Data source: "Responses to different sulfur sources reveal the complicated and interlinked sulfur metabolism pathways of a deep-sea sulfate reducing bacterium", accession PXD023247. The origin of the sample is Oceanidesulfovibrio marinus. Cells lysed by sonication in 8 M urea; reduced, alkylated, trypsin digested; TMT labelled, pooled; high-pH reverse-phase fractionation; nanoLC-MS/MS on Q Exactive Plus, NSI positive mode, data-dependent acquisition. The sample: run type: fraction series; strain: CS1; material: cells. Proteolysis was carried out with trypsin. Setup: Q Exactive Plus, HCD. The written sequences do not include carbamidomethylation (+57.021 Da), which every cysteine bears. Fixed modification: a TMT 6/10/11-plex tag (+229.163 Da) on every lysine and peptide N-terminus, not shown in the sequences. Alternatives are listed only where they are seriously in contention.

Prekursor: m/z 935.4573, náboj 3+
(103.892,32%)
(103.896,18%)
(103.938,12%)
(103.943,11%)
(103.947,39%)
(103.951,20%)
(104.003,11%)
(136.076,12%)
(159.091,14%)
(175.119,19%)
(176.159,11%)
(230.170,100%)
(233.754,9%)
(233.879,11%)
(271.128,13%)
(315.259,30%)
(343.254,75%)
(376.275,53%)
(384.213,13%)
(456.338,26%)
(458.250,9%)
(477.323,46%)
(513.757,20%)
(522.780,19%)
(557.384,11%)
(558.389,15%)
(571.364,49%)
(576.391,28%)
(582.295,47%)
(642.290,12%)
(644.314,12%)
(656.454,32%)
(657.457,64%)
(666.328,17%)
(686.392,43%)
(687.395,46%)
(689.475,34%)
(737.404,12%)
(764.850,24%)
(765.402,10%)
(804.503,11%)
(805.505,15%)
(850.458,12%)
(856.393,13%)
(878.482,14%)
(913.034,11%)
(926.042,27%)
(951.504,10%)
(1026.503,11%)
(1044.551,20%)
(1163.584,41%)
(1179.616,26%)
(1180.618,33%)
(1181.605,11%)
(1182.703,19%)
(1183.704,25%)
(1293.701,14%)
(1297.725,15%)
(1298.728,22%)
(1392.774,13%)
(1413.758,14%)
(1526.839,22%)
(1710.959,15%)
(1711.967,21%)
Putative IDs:
1. AEFYSQAMADQGLPPLPDGEPWR (confidence 90%)
Modifications: only the fixed ones; Calculated mass: 2803.3479 Da; Precursor error: +0.8 ppm; Explained intensity: 18%; Cleavages seen: 6 of 22; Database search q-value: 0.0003; Species: Oceanidesulfovibrio marinus; Observed mass: 2803.350 Da
Marked peaks: 230.170 -> cleaved tag; 582.295 -> y10(2+); 1163.584 -> y10; 175.119 -> y1; 159.091 -> Imm-W; 856.393 -> y7; 644.314 -> y5; 136.076 -> Imm-Y; 1026.503 -> b7; 458.250 -> y3
Further peaks fit a co-eluting peptide: IIDDYTIDIVTK (2+, m/z 934.05): 376.275 -> y1; 456.338 -> b2; 477.323 -> y2; 571.364 -> b3; 576.391 -> y3; 686.392 -> b4; 689.475 -> y4; 804.503 -> y5